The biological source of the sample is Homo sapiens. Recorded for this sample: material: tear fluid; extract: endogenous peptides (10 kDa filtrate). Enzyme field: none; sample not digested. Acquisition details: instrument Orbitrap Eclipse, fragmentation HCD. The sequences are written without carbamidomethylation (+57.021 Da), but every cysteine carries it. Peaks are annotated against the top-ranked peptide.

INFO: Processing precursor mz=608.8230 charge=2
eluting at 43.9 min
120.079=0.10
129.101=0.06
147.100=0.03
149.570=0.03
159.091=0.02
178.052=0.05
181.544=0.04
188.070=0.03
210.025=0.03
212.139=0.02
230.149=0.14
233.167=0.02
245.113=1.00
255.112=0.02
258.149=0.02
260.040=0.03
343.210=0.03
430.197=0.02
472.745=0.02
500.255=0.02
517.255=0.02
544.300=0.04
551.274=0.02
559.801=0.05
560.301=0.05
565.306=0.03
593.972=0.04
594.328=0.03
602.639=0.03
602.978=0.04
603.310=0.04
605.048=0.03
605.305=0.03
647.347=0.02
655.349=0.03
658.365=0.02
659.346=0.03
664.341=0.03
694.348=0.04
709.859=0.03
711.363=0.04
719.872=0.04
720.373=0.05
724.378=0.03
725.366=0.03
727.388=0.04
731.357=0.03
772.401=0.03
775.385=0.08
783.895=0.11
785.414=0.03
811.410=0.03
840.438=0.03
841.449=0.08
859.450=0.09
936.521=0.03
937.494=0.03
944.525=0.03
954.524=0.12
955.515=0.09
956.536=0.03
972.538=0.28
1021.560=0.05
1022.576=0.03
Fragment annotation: 245.113 (y2 +PE), 230.149 (b2 +KT), 544.300 (b5 +INS), 659.346 (b6 +D), 859.450 (b8 +IS), 972.538 (b9 +I), 212.139 (b2-H2O), 841.449 (b8-H2O), 954.524 (b9-H2O), 955.515 (b9-NH3)
Candidate sequences:
#1 KTINSDISIPE 99%
Precursor mass error: -2.7 ppm
Bond coverage: 5 of 10
Protein: Mammaglobin-B (SCGB2A1, O75556)
Protein's organism: Homo sapiens
Observed mass: 1215.631 Da